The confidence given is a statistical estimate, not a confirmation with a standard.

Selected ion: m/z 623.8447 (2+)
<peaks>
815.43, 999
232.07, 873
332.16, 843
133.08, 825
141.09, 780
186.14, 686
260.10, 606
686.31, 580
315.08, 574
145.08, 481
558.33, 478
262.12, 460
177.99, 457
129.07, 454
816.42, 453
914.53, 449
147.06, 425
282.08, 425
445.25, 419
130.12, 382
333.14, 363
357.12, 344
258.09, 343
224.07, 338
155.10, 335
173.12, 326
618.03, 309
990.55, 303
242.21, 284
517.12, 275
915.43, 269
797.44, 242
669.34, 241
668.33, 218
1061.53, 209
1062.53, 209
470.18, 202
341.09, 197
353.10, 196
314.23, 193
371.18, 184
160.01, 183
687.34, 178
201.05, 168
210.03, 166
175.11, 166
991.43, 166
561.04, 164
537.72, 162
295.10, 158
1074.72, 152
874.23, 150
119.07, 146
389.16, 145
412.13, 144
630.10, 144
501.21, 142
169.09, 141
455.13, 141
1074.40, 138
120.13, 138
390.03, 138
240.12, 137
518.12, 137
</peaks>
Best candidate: ATC(+57.02)VEQILK(+57.02)K
Conf.: fairly confident, 90%
Elemental formula: C53H95N15O17S
Calculated monoisotopic mass: 1245.6751 Da
Error: -0.2 ppm
Explained intensity: 41%
Backbone bonds with an ion: 8 of 9
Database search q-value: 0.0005
Measured neutral mass: 1245.675 Da
Assigned peaks: y1-H2O+ (129.07) | a2+ (145.08) | y1+ (147.06) | b2-H2O+ (155.10) | b2+ (173.12) | y2-H2O+ (314.23) | b3-H2O+ (315.08) | y2+ (332.16) | y3+ (445.25) | y8++ (537.72) | y4+ (558.33) | b5+ (561.04) | y5-NH3+ (669.34) | y5+ (686.31) | y5+ isotope (687.34) | y6-H2O+ (797.44) | y6+ (815.43) | y6+ isotope (816.42) | y7+ (914.53) | b8+ (915.43) | y8+ (1074.40)

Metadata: The enzyme used for digestion was trypsin. The fragmentation method was HCD. Fragment masses are of low resolution, good to about 0.5 m/z.